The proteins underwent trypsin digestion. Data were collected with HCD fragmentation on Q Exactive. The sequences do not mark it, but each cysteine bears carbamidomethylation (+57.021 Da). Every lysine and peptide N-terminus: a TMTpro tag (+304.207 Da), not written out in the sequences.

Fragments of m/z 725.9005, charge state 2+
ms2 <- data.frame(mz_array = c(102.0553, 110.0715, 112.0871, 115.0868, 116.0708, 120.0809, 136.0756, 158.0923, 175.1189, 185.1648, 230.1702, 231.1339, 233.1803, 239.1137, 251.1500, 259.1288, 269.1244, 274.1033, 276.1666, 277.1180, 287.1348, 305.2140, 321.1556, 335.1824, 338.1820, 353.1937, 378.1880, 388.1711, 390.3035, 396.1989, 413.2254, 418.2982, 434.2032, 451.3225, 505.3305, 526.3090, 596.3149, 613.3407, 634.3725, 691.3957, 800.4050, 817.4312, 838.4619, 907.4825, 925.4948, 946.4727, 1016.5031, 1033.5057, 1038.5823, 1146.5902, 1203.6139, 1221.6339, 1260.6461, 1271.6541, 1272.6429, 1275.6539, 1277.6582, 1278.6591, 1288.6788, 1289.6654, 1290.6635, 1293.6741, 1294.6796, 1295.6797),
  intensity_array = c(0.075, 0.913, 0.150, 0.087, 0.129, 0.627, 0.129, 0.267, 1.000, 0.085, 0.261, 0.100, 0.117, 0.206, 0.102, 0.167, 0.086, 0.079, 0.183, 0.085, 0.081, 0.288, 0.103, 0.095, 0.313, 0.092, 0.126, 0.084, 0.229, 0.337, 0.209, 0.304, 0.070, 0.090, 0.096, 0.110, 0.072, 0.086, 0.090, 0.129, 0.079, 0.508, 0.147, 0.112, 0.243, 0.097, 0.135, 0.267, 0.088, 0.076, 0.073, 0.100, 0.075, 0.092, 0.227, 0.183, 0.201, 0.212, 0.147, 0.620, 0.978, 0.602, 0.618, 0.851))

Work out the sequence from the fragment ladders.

The uncharged mass of the precursor at m/z 725.9005 (2+) is 1449.786 Da.

y series | from C-terminus | start H2O + H+ (19.018):
y1 175.1189: +156.1011 = R
y2 276.1666: +101.0477 = T
y3 413.2254: +137.0588 = H
y4 526.3090: +113.0836 = L/I
y5 613.3407: +87.0317 = S
y7 817.4312: +204.0905 = tentatively F + G, order unknown
y8 946.4727: +129.0415 = E
y9 1033.5057: +87.0330 = S
Beyond the last y ion, up to the whole peptide (MH+): 417.29 = L/I with the terminal +304.21

Start at 1.007 (a proton) and follow the b series from the N-terminus:
b1 418.2982: +417.2909 = L/I with the terminal +304.21
b2 505.3305: +87.0323 = S
b3 634.3725: +129.0420 = E
b4 691.3957: +57.0232 = G
b5 838.4619: +147.0662 = F
b6 925.4948: +87.0329 = S
b7 1038.5823: +113.0875 = L/I
Gap from the last b ion to MH+ - H2O: 394.20 = a gap, not read here

Matched peptide: LSEGFSIHTR. Calculated mass: 1449.790 Da. Telling L from I takes more than these masses.

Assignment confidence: 0.99
Fragment ions: {"175.1189": "y1", "276.1666": "y2", "413.2254": "y3", "526.3090": "y4", "613.3407": "y5", "817.4312": "y7", "946.4727": "y8", "1033.5057": "y9", "418.2982": "b1", "505.3305": "b2", "634.3725": "b3", "691.3957": "b4", "838.4619": "b5", "925.4948": "b6", "1038.5823": "b7", "158.0923": "y1-NH3", "396.1989": "y3-NH3", "596.3149": "y5-NH3", "800.4050": "y7-NH3", "907.4825": "b6-H2O", "390.3035": "a1", "239.1137": "int(HT)", "251.1500": "int(IH)", "274.1033": "int(SEG)", "338.1820": "int(SIH)", "102.0553": "Imm-E", "110.0715": "Imm-H", "112.0871": "Imm-R-NH3", "120.0809": "Imm-F", "305.2140": "whole tag"}